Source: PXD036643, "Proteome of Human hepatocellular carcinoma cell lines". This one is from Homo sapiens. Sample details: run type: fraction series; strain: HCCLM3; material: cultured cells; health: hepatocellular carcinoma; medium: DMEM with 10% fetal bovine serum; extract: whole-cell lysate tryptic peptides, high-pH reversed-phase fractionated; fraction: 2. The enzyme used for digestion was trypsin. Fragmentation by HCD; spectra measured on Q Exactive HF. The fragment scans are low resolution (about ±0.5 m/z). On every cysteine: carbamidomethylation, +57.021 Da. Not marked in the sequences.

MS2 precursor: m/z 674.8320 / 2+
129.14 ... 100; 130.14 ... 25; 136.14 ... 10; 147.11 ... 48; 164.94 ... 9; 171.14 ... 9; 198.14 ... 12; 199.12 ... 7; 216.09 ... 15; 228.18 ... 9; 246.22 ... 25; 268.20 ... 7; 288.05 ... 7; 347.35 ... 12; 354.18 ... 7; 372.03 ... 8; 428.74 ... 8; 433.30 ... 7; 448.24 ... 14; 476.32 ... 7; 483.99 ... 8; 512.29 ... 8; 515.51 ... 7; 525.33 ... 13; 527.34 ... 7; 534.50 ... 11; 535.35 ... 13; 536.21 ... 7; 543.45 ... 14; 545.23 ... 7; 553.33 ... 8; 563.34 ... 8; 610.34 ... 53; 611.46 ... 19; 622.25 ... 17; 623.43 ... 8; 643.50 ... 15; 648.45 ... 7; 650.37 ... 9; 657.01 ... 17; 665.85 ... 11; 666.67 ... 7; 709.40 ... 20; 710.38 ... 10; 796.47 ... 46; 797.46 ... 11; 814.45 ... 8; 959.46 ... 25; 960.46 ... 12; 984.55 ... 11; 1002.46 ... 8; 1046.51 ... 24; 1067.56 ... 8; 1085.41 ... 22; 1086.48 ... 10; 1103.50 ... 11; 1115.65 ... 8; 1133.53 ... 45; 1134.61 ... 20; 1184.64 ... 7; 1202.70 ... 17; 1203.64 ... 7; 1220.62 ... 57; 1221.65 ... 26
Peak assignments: y1 +K at 147.11, y2 +V at 246.22, y3 +T at 347.35, y4 +T at 448.24, y5 +S at 535.35, y7 +SS at 709.40, y8 +S at 796.47, y9 +Y at 959.46, y10 +S at 1046.51, y11 +S at 1133.53, y12 +S at 1220.62, b2 +KS at 216.09, b5 +SSY at 553.33, b8 +SSS at 814.45, b10 +ST at 1002.46, b11 +T at 1103.50, y1-H2O at 129.14, y2-H2O at 228.18, y11-H2O at 1115.65, b2-H2O at 198.14, b11-H2O at 1085.41, b12-H2O at 1184.64, a5 at 525.33, y6 or b6-H2O at 622.25, p-H2O++ at 665.85, immonium Y at 136.14, y7 M+1 at 710.38, y8 M+1 at 797.46, y9 M+1 at 960.46, y11 M+1 at 1134.61, y12 M+1 at 1221.65
Interpretation: KSSSYSSSSTTVK [very strong]
Calculated monoisotopic mass: 1347.6518 Da; Precursor error: -1.7 ppm; Matched intensity: 65%; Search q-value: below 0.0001; Protein match: Proteinase-activated receptor 2 (F2RL1, P55085)